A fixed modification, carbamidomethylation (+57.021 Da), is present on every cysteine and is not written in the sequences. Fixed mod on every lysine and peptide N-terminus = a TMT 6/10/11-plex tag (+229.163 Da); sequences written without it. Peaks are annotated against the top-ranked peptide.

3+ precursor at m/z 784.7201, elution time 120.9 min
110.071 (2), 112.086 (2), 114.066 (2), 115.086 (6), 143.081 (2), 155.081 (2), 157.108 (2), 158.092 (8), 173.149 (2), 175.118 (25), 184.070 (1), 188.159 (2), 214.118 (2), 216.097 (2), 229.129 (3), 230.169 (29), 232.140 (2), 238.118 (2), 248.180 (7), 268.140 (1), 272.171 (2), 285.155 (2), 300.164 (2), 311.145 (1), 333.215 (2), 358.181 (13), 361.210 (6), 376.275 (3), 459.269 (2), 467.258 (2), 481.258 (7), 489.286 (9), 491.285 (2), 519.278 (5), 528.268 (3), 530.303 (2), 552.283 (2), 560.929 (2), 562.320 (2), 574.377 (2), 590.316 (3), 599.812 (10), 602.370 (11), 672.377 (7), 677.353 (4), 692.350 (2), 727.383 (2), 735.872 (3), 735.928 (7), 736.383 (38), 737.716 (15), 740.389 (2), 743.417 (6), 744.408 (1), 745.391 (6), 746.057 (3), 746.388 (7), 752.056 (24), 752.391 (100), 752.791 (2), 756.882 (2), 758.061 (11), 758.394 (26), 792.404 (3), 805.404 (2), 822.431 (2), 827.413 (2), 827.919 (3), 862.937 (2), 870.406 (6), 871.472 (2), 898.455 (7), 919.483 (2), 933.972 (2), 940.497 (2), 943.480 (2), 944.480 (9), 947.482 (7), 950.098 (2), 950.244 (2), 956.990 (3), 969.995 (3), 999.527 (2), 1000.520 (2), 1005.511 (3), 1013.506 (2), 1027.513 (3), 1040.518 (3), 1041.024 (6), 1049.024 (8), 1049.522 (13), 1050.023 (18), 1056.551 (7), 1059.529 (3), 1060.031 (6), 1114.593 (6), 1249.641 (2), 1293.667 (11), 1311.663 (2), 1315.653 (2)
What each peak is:
175.118	y1+
459.269	y5+
530.303	y6+
672.377	y8+
743.417	y9+
871.472	y10+
999.527	y11+
1056.551	y12+
361.210	b1+
519.278	b3+
590.316	b4+
677.353	b5+
805.404	b6+
481.258	b7++
157.108	y1-H2O+
158.092	y1-NH3+
229.129	y2-NH3+
300.164	y3-NH3+
1293.667	y15-H3PO4+
947.482	y21-H3PO4++
944.480	b7-NH3+
599.812	b10-H3PO4++
692.350	b12-H3PO4++
827.413	b15-H3PO4++
862.937	b16-H3PO4++
898.455	b17-H3PO4++
933.972	b18-H3PO4++
333.215	a1+
491.285	a3+
562.320	a4+
752.056	p-H3PO4+++
214.118	AAA internal
285.155	AAAA internal
112.086	imm. R-NH3
230.169	cleaved tag
827.919	b15-H3PO4++ M+1
Likeliest peptide: MGTASQRPGT[Phospho]GQQAAAAAAAAR (prob. 99%)
PTMs: phosphorylation on T10 | Calculated monoisotopic mass: 2351.1368 Da | Error: +0.7 ppm | Intensity explained: 35% | Bonds covered: 14 of 21

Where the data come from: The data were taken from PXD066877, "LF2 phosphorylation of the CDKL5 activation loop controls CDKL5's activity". The sample material stems from Chlamydomonas reinhardtii. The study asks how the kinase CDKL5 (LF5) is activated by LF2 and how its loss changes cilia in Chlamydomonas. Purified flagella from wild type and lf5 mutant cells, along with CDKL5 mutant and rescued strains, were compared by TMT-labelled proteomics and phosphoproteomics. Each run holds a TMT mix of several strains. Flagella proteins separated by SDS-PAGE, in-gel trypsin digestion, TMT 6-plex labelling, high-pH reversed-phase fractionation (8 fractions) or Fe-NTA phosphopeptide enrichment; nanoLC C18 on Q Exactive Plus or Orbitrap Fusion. The digestion used trypsin. How were the ions fragmented? By HCD.